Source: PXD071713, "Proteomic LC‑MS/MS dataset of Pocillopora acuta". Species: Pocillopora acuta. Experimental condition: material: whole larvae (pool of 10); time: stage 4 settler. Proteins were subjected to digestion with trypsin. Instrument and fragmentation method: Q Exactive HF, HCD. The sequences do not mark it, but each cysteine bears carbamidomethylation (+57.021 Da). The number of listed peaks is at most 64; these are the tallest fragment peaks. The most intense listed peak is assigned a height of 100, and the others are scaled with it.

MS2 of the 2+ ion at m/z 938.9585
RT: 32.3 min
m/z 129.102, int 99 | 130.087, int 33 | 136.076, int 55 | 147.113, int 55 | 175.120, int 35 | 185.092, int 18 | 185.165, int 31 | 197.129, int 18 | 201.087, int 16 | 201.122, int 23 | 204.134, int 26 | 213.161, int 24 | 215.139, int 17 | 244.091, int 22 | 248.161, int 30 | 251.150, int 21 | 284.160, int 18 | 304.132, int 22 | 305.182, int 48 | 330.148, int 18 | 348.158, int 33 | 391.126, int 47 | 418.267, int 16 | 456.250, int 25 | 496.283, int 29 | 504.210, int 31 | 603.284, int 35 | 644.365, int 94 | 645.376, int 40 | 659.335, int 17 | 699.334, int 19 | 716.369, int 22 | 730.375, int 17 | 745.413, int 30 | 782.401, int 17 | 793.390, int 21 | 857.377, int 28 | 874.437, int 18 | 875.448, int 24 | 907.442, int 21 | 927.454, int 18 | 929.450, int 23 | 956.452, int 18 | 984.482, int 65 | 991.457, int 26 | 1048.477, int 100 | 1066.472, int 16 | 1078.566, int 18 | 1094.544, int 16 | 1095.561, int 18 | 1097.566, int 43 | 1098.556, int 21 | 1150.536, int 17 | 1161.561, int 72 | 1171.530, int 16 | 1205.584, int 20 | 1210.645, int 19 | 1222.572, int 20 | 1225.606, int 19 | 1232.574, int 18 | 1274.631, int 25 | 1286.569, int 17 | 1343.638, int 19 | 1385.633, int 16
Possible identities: {"IVNEM[+15.9949]IIGGGM[+15.9949]AYTFTK": "99%"}
Chemical formula: C83H133N19O26S2
Calculated mass: 1875.9111 Da
Explained intensity: 50%
Protein match: Phosphoglycerate kinase (PMEA_00005683, A0AAU9WH11)
Position in protein: 230-246
Observed mass: 1875.902 Da
Labelled peaks: 129.10 (y1-H2O), 130.09 (y1-NH3), 136.08 (Y immonium), 147.11 (y1), 185.17 (a2), 213.16 (b2), 248.16 (y2), 391.13 (internal NEM[+15.9949]), 456.25 (b4), 496.28 (y4), 504.21 (internal NEM[+15.9949]I), 603.28 (b5), 659.34 (y5), 699.33 (b6-NH3), 716.37 (b6), 730.38 (y6), 927.45 (y9-CH4SO), 984.48 (y10-CH4SO), 991.46 (y9), 1048.48 (y10), 1097.57 (y11-CH4SO), 1161.56 (y11), 1210.65 (y12-CH4SO), 1274.63 (y12)